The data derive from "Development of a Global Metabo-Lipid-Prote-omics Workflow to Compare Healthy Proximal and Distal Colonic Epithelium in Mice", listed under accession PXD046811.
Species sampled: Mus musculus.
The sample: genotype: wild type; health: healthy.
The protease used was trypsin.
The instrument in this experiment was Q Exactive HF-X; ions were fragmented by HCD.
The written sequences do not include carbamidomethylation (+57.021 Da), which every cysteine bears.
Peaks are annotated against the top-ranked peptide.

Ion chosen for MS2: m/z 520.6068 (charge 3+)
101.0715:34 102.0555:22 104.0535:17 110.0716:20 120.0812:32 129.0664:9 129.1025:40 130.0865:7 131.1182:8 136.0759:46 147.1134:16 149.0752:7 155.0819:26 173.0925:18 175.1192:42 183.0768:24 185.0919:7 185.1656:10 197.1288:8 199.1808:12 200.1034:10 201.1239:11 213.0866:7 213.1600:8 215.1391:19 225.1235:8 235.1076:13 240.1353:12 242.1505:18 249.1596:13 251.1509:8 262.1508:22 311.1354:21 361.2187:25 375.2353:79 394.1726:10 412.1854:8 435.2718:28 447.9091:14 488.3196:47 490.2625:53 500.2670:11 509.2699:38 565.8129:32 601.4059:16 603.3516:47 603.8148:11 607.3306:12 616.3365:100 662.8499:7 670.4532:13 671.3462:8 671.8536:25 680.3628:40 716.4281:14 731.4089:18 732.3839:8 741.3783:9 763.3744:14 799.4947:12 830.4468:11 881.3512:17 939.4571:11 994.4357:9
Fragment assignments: 175.1192 (y1+ +R), 361.2187 (y3+ +SV), 490.2625 (y4+ +E), 603.3516 (y5+ +L), 732.3839 (y6+ +E), 509.2699 (y8++ +RE), 565.8129 (y9++ +L), 616.3365 (y10++ +T), 680.3628 (y11++ +Q), 500.2670 (y8-H2O++), 607.3306 (y10-H2O++), 671.8536 (y11-NH3++), 183.0768 (b2-H2O+), 311.1354 (b3-H2O+), 412.1854 (b4-H2O+), 939.4571 (b8-H2O+), 102.0555 (a1+), 173.0925 (a2+), 197.1288 (int(TL-H2O)), 200.1034 (int(AQ)), 215.1391 (int(TL)), 101.0715 (imm Q)
Rank 1: EAQTLREELESVR 0.99
Modified residues: none
Calculated mass: 1558.7951 Da
Error: +2.2 ppm
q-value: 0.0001
Protein's organism: Mus musculus